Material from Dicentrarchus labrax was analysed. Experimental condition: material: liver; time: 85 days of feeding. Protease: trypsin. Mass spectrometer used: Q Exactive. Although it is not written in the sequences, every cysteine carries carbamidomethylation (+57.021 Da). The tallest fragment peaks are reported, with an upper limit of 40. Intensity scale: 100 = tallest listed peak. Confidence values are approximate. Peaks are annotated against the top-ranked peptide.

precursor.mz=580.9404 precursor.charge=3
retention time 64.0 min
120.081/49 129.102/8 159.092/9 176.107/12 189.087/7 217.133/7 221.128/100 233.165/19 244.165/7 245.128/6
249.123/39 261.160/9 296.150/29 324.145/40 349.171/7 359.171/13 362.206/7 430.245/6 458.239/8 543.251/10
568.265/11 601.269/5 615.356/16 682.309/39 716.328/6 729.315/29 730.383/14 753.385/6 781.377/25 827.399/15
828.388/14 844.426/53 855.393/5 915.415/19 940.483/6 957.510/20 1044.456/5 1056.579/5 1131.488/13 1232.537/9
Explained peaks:
y3 +SDK: 349.17
y5 +GH: 543.25
y7 +GE: 729.32
y8 +V: 828.39
y9 +S: 915.42
y10 +E: 1044.46
y11 +S: 1131.49
y12 +T: 1232.54
b2 +TF: 249.12
b3 +L: 362.21
y1-H2O: 129.10
a2: 221.13
internal-TS: 189.09
internal-FL-CO: 233.17
internal-FL: 261.16
Imm-F: 120.08
Putative IDs: {"TFLFTSESVGEGHSDK": "high"}
Modified residues: none
Monoisotopic mass: 1739.8002 Da
Mass error: -0.5 ppm
Matched intensity: 49%
Apparently also in the isolation window: HWPFNVINDNTRPK, 3+, precursor 579.97. Ions: y2 244.17, b2 324.15, b4 568.27, y5 615.36, b5 682.31, y6 730.38, b6 781.38, y7 844.43, y8 957.51, y9 1056.58